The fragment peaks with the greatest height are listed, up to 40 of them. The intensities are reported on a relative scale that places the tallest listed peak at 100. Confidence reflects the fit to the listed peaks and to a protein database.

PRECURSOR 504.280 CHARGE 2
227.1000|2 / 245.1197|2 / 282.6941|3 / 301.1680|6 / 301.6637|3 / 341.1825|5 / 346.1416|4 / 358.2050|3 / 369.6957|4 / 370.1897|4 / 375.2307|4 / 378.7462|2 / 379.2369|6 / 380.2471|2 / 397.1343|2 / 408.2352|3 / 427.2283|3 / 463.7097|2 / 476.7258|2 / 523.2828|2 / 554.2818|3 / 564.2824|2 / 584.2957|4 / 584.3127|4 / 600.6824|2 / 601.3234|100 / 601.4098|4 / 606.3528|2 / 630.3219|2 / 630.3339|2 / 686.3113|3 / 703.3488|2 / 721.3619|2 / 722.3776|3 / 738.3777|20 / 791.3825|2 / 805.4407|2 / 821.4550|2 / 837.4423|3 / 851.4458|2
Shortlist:
  GIVHPELSR | 50%
  GLVHPELSR | 50%
I/L variants: identical fragment masses.
Observed mass: 1006.545 Da
What each peak is (top candidate):
227.1000|2 [int. PE] / 245.1197|2 [y2-NH3] / 282.6941|3 [none] / 301.1680|6 [y5^2+] / 301.6637|3 [none] / 341.1825|5 [none] / 346.1416|4 [none] / 358.2050|3 [y3-NH3] / 369.6957|4 [y6^2+] / 370.1897|4 [none] / 375.2307|4 [y3] / 378.7462|2 [none] / 379.2369|6 [none] / 380.2471|2 [none] / 397.1343|2 [none] / 408.2352|3 [none] / 427.2283|3 [none] / 463.7097|2 [none] / 476.7258|2 [none] / 523.2828|2 [none] / 554.2818|3 [none] / 564.2824|2 [none] / 584.2957|4 [y5-NH3] / 584.3127|4 [none] / 600.6824|2 [none] / 601.3234|100 [y5] / 601.4098|4 [none] / 606.3528|2 [none] / 630.3219|2 [none] / 630.3339|2 [none] / 686.3113|3 [none] / 703.3488|2 [none] / 721.3619|2 [y6-NH3] / 722.3776|3 [none] / 738.3777|20 [y6] / 791.3825|2 [none] / 805.4407|2 [none] / 821.4550|2 [none] / 837.4423|3 [y7] / 851.4458|2 [none]

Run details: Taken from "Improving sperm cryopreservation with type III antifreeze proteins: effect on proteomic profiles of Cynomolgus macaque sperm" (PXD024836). Experimental condition: organism: Macaca fascicularis; material: sperm. Enzyme used for proteolysis: trypsin. Spectra were acquired on timsTOF Pro.